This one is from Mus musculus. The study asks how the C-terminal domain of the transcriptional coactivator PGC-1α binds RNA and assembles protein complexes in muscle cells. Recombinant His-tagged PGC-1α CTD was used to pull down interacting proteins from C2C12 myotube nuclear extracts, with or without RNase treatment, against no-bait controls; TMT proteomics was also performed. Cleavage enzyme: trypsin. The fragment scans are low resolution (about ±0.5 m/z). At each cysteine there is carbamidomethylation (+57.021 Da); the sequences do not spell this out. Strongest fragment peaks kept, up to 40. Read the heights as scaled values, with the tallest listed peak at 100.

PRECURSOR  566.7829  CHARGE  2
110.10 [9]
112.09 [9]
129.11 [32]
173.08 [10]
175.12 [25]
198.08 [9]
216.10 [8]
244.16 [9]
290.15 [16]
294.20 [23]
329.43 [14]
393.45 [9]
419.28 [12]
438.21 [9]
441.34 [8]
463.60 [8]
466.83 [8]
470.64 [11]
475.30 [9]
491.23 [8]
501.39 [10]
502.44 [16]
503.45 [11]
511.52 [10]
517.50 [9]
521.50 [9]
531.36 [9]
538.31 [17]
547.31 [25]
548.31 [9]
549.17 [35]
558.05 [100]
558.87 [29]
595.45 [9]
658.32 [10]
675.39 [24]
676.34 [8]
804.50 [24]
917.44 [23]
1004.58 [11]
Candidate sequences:
- QSLEQKEDR, probability 99%
Mods: none
Molecular formula: C45H77N15O19
Calculated monoisotopic mass: 1131.5520 Da
Mass error: -0.7 ppm
Explained intensity: 47%
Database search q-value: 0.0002
From protein: MKIAA0670 protein (Acin1, Q80TU6)
Protein's organism: Mus musculus
Neutral mass: 1131.551 Da
Residues the ladder does not order: none
Peak assignments: y1 (175.12), y2 (290.15), y3 (419.28), y4 (547.31), y5 (675.39), y6 (804.50), y7 (917.44), y8 (1004.58), b2 (216.10), y5-NH3 (658.32), b2-H2O (198.08), p-H2O^2+ (558.05), y4 iso1 (548.31), y5 iso1 (676.34)